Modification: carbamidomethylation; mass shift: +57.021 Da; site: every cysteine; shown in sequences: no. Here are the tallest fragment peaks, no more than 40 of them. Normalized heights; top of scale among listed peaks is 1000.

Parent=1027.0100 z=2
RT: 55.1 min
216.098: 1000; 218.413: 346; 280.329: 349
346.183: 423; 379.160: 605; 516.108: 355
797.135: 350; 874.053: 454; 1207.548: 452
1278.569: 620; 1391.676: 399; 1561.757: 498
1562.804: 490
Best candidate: TNYLGLLATNQQFQDNGR
Confidence in the match: 90%
Mods: none
Chemical formula: C88H137N27O30
Theoretical neutral mass: 2052.0025 Da
Precursor mass error: +1.5 ppm
Matched intensity: 63%
Cleavages seen: 7 of 17
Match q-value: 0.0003
Observed mass: 2052.005 Da
Order taken from the database: T1-N2, G5-L6, T9-D15, N16-R18
Labelled peaks: 216.098 b2, 346.183 y3, 379.160 b3, 1207.548 y10, 1278.569 y11, 1391.676 y12, 1561.757 y14

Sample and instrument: Origin (species): Rattus rattus. Experimental condition: material: limb bone; extract: acid-insoluble guanidine hydrochloride extract. Protease: trypsin. The experiment used Q Exactive HF as its mass spectrometer.